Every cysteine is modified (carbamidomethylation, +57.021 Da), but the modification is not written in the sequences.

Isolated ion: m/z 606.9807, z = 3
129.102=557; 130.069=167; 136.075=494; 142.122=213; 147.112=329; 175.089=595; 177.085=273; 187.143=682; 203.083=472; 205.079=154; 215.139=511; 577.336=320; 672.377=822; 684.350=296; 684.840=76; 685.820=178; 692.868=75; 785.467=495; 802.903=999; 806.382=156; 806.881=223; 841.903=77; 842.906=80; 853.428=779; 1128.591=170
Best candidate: ITGYQQDEVIGQRPSK [0.50] / ITGYQQDEVLGQRPSK [0.50]
Observed mass: 1817.920 Da
Explained peaks, assuming the first: {"147.11": "y1", "672.38": "y6", "785.47": "y7", "1128.59": "y10", "692.87": "y12^2+", "802.90": "y14^2+", "853.43": "y15^2+", "215.14": "b2", "806.38": "b7", "129.10": "y1-H2O", "684.35": "y12-NH3^2+", "187.14": "a2", "136.08": "Imm-Y"}

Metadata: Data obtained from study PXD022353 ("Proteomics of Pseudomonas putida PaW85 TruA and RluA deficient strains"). Sample from Pseudomonas putida KT2440. Experimental condition: strain: PaW85 (KT2440 isogenic); material: whole cells; genotype: rluA deletion; medium: M9 glucose + casamino acids; time: mid-log phase. enzyme=trypsin. Instrument | LTQ Orbitrap XL.